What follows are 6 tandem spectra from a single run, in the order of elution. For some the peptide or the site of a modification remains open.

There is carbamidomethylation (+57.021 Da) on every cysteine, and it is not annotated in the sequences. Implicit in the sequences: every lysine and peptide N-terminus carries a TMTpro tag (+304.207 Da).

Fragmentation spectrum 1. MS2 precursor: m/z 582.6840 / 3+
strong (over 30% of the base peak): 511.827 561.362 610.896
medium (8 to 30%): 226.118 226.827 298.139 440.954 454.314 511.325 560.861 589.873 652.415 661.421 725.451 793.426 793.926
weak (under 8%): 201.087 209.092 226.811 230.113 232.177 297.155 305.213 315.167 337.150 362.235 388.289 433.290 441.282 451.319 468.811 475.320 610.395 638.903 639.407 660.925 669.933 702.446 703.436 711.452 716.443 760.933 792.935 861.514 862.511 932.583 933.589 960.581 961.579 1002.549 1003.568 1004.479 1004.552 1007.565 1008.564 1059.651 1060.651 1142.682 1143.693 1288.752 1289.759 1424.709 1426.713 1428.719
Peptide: no reliable match

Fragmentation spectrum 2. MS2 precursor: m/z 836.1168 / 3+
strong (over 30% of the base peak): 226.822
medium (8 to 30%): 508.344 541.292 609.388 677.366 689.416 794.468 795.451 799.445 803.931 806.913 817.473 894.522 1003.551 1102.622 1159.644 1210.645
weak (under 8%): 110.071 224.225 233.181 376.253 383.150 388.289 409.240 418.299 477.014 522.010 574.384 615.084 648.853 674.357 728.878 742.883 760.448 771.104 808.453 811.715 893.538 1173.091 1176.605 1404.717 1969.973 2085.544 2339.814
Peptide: AVVDAGWVGHGMQVGQ[Deamidated]TGK (prob. 95%)
Modified residues: deamidation on Q16
Bonds covered: 15 of 18
Identified fragments:
508.34,y2+ +GK
609.39,y3+ +T
795.45,y5+ +GQ[Deamidated]
894.52,y6+ +V
1210.65,y9+ +GMQ
674.36,y10++ +H
1404.72,y11+ +G
376.25,b1+ +A
574.38,b3+ +VV
689.42,b4+ +D
760.45,b5+ +A
817.47,b6+ +G
1003.55,b7+ +W
1102.62,b8+ +V
1159.64,b9+ +G
648.85,b10++ +H
677.37,b11++ +G
742.88,b12++ +M
806.91,b13++ +Q
383.15,int GHGM
110.07,H immonium

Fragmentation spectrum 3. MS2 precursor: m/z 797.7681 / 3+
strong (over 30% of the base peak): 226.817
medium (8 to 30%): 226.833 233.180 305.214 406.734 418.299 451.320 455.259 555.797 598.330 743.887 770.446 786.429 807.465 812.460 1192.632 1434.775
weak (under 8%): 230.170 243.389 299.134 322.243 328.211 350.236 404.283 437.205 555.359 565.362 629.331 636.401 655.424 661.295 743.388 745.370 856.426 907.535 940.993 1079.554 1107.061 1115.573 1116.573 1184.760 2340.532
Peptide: LHGAEP[Oxidation]ANFLDVGGGANK (prob. 50%)
Identified fragments:
451.32,y1+ +K
565.36,y2+ +N
636.40,y3+ +A
807.47,y6+ +GGG
418.30,b1+ +L
555.36,b2+ +H
812.46,b5+ +GAE
406.73,b5++
555.80,b8++ +P[Oxidation]AN
629.33,b9++ +F
743.39,b11++ +LD
299.13,int P[Oxidation]AN
305.21,whole tag
743.89,b11++ isotope

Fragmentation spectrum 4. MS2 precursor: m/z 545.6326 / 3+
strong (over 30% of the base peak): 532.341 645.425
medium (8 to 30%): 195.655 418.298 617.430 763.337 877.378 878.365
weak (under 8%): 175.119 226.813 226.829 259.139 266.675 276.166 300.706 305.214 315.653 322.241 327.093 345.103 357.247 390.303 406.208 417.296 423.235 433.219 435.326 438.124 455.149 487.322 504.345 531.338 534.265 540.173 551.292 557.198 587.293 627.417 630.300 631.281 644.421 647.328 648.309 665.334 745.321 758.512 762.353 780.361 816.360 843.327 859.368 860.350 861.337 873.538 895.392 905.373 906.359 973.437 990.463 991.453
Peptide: INLLDD[Dehydrated]NQFTR (prob. 65%); else INLLD[Dehydrated]DNQFTR (prob. 25%)
The peaks do not settle the modification site.
Identified fragments, assuming the first:
175.12,y1+ +R
276.17,y2+ +T
423.24,y3+ +F
551.29,y4+ +Q
665.33,y5+ +N
762.35,y6+ +D[Dehydrated]
877.38,y7+ +D
990.46,y8+ +L
418.30,b1+ +I
532.34,b2+ +N
645.43,b3+ +L
758.51,b4+ +L
873.54,b5+ +D
259.14,y2-NH3+
406.21,y3-NH3+
534.27,y4-NH3+
647.33,y5-H2O+
648.31,y5-NH3+
745.32,y6-NH3+
859.37,y7-H2O+
860.35,y7-NH3+
973.44,y8-NH3+
627.42,b3-H2O+
390.30,a1+
504.35,a2+
617.43,a3+
327.09,int DD[Dehydrated]N
455.15,int DD[Dehydrated]NQ
305.21,whole tag

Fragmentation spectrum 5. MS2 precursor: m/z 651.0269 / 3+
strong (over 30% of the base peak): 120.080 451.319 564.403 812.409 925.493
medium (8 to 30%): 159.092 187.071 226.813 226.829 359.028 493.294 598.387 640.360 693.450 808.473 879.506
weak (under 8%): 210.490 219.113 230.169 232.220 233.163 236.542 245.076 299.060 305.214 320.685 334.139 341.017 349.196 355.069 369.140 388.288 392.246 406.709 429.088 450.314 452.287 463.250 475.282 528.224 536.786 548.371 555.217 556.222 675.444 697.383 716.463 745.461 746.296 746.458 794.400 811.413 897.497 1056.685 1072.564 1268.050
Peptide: STFGDLFADQ[Deamidated]LK (prob. 99%)
Modified residues: deamidation on Q10
Bonds covered: 11 of 11
Identified fragments:
451.32,y1+ +K
564.40,y2+ +L
693.45,y3+ +Q[Deamidated]
808.47,y4+ +D
879.51,y5+ +A
392.25,b1+ +S
493.29,b2+ +T
640.36,b3+ +F
697.38,b4+ +G
812.41,b5+ +D
925.49,b6+ +L
1072.56,b7+ +F
475.28,b2-H2O+
794.40,b5-H2O+
897.50,a6+
187.07,int AD
219.11,int FA
245.08,int DQ[Deamidated]
334.14,int FAD
120.08,F immonium
305.21,whole tag

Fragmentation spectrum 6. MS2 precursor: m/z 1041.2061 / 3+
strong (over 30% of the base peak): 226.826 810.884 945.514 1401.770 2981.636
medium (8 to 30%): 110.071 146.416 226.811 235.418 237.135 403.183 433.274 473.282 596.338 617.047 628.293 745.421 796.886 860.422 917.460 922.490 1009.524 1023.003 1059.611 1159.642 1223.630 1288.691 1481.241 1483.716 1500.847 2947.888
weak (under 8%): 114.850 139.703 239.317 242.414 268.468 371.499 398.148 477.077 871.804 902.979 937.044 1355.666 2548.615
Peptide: QYPGATSVDMEHVIETIPFLDQAVR at M+1 (prob. 99%)
Modified residues: only the fixed ones
Bonds covered: 12 of 24
Identified fragments:
473.28,y4+
945.51,y8+
1159.64,y10+ +TI
1288.69,y11+ +E
1401.77,y12+ +I
1500.85,y13+ +V
433.27,b1+ +Q
596.34,b2+ +Y
922.49,b6+
1009.52,b7+ +S
1223.63,b9+ +VD
1483.72,b11+ +ME
810.88,b12++ +H
860.42,b13++ +V
1023.00,b16-H2O++
237.14,int HV
398.15,int MEH
403.18,int TSVD
110.07,H immonium

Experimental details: Digestion protease: trypsin. The spectra were recorded on Orbitrap Fusion Lumos.